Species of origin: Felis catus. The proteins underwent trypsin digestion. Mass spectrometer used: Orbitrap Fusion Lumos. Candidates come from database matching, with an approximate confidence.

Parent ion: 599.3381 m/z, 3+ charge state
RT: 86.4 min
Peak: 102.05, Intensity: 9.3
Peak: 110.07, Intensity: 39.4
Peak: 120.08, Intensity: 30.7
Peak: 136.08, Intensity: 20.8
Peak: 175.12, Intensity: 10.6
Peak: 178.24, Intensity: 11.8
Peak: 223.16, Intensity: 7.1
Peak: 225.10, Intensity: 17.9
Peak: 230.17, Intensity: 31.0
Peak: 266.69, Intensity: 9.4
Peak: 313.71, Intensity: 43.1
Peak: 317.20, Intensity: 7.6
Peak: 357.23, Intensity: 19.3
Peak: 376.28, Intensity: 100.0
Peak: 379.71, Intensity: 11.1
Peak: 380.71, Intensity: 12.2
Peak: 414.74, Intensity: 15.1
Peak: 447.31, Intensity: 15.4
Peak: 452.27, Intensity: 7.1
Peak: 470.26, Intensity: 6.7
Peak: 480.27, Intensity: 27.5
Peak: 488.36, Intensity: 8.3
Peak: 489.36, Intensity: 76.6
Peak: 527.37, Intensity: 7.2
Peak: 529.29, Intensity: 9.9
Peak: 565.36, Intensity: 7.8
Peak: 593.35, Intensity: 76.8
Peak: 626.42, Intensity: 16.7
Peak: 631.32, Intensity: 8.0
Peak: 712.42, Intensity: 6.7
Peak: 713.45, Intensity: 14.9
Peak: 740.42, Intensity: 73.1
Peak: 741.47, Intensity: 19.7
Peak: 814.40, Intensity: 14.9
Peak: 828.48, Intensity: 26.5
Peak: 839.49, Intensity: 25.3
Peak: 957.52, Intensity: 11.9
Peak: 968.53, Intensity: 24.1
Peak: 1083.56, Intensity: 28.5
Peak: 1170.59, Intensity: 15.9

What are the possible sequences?
(tmt)-SYIFVEN(deam)SHIK(tmt)
Confidence: 99%
Lower-ranked matches: none

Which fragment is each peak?
y1 = 376.28, b3 = 593.35, y2 = 489.36, b4 = 740.42, y3++ = 313.71, immonium H = 110.07, intact tag = 230.17, immonium F = 120.08, b7 = 1083.56, b2 = 480.27, y5 = 828.48, b5 = 839.49, b6 = 968.53, immonium Y = 136.08, y4++ = 357.23, int(SH) = 225.10, y3 = 626.42, b8 = 1170.59, y5++ = 414.74, y4 = 713.45, y6 = 957.52, immonium E = 102.05, a3 = 565.36, b1 = 317.20, a2 = 452.27, a4 = 712.42, y6-H2O++ = 470.26

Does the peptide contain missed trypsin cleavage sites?
Count: 0.

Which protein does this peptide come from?
Pregnancy zone protein-like (PZP, A0ABI7YCX2), residues 1061 to 1071.

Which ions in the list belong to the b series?
b1, b2, b3, b4, b5, b6, b7 and b8.